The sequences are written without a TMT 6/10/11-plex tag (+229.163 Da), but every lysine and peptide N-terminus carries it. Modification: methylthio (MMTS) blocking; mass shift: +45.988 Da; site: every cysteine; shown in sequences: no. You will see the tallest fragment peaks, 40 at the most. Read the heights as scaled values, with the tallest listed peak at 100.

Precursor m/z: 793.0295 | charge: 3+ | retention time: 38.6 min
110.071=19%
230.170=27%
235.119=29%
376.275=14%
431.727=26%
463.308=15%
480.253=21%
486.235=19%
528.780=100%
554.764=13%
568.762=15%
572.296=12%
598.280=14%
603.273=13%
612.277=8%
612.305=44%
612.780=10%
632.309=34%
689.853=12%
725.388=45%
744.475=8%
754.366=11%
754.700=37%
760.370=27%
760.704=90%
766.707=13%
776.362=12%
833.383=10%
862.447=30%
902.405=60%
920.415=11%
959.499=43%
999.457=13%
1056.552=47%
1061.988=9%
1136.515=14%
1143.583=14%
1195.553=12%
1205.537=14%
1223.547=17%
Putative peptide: GTEDGSGS(+79.97)PHSPPHLCSK (confidence 99%)
Modifications: phosphorylation on S8
Molecular formula: C90[13C]8H156N25[15N]2O35PS2
Backbone bonds with an ion: 11 of 17
Protein match: Serine/threonine-protein kinase WNK1 (Wnk1, P83741)
Organism: Mus musculus
Order not fixed by the main ion series: G1-D4, G5-S6, S8-H10
Fragment annotation: y7^2+ (528.780), b8-H3PO4 (902.405), y7 (1056.552), y4 (725.388), y3 (612.305), y6 (959.499), b4 (632.309), y5 (862.447), int. PH (235.119), intact tag (230.170), parent-H3PO4^3+ (760.370), y5^2+ (431.727), y6^2+ (480.253), immonium H (110.071), b11-H3PO4 (1223.547), b10-H3PO4^2+ (568.762), y2 (463.308), b10-H3PO4 (1136.515), y1 (376.275), y8 (1143.583), b9-H3PO4 (999.457), b6 (776.362), y8^2+ (572.296), b7 (833.383), b11-H3PO4^2+ isotope (612.780), b11-H3PO4^2+ (612.277)

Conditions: Sample from Mus musculus. Experimental condition: strain: C57BL/6J; material: quadriceps muscle; extract: TiO2 phosphopeptide enrichment (acetyl-lysine flow-through); sex: female; mixed groups: young, aged, aged + Corylin, pooled reference. Protein digestion was performed with trypsin. Data were collected on Orbitrap Fusion Lumos.